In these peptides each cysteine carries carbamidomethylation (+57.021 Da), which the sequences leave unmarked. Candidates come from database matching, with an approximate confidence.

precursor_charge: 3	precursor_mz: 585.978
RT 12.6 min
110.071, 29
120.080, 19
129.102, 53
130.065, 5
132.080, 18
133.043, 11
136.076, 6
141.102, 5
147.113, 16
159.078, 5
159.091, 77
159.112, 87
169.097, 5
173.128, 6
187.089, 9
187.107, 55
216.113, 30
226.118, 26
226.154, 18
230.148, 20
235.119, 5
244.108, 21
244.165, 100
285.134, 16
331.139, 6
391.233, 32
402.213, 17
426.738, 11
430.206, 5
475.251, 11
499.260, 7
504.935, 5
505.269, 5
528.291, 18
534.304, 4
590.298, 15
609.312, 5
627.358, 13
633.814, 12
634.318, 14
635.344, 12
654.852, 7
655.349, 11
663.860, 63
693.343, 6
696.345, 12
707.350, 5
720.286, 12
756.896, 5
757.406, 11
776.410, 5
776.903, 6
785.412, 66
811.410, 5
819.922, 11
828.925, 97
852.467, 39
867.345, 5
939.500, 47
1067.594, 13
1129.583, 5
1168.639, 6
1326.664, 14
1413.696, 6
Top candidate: VSGWGTTKSPQVHFPK
Confidence: 0.99
Modifications: none; Chemical formula: C81H122N22O22; Calculated mass: 1754.9104 Da; Share of listed intensity explained: 83%; Bond coverage: 14 of 15; From protein: Kallikrein-5 (KLK5, Q9Y337); Location: 187-202; Species: Homo sapiens; Measured neutral mass: 1754.912 Da; Order not fixed by the main ion series: P10-Q11
Peak annotations: 110.071 [imm H] | 120.080 [imm F] | 129.102 [y1-H2O] | 147.113 [y1] | 159.091 [imm W] | 159.112 [a2] | 169.097 [b2-H2O] | 187.107 [b2] | 216.113 [internal GW-CO] | 226.118 [b3-H2O] | 226.154 [y2-H2O] | 230.148 [internal TK] | 244.108 [internal GW] | 244.165 [y2] | 285.134 [internal HF] | 331.139 [internal SGW] | 391.233 [y3] | 402.213 [a4] | 426.738 [y7^2] | 430.206 [b4] | 504.935 [y13^3] | 505.269 [y13^3 M+1] | 528.291 [y4] | 534.304 [y9^2] | 609.312 [internal PQVHF] | 627.358 [y5] | 635.344 [y11^2] | 654.852 [y12-H2O^2] | 655.349 [y12-NH3^2] | 663.860 [y12^2] | 776.410 [y14-H2O^2] | 776.903 [y14-NH3^2] | 785.412 [y14^2] | 819.922 [y15-H2O^2] | 828.925 [y15^2] | 852.467 [y7] | 939.500 [y8] | 1067.594 [y9] | 1168.639 [y10]

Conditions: Sample organism: Homo sapiens. Fragmentation | HCD.